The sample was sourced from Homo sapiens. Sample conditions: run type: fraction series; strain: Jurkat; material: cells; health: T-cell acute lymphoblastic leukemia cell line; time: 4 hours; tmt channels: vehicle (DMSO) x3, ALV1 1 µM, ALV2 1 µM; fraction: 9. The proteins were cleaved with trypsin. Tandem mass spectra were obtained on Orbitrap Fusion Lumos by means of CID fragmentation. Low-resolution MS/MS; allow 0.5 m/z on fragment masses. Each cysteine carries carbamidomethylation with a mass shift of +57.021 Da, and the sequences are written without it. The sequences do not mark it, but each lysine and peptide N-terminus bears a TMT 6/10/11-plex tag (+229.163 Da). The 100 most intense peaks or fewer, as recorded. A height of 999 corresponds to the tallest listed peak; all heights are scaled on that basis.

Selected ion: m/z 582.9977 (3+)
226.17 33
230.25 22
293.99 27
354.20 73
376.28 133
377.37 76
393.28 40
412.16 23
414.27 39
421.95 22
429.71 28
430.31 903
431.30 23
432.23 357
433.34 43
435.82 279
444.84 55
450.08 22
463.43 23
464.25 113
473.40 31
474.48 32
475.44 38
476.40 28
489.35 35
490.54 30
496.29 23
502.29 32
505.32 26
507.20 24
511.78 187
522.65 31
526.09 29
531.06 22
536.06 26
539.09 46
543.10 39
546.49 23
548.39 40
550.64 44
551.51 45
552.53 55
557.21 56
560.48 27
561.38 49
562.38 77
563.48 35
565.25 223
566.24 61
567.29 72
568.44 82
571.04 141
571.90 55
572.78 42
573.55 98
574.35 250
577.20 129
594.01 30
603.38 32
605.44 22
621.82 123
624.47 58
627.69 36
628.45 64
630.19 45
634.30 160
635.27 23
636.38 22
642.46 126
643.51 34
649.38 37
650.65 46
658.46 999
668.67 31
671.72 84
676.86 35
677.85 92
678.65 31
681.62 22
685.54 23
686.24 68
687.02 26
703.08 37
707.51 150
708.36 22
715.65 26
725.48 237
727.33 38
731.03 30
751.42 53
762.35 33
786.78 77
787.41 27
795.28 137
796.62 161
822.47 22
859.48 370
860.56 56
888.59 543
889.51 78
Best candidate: LAPITYPQGLAM(ox)AR, probability 0.99
Mods: oxidation on M12 | Share of listed intensity explained: 48% | Cleavages seen: 8 of 13 | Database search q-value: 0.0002 | Taxon: Homo sapiens | Stretches of unproven order: L1-A2, P3-I4, G9-L10, M12-R14
Peak assignments: 376.28 = y3-NH3, 393.28 = y3, 414.27 = b2, 430.31 = y8++, 464.25 = y4, 511.78 = y9++, 624.47 = b4, 634.30 = y6, 635.27 = y6 isotope, 642.46 = b10++, 658.46 = y12-H2O++, 677.85 = b11++, 707.51 = b5-H2O, 708.36 = b5-H2O isotope, 725.48 = b5, 762.35 = y7, 859.48 = y8, 888.59 = b6, 889.51 = b6 isotope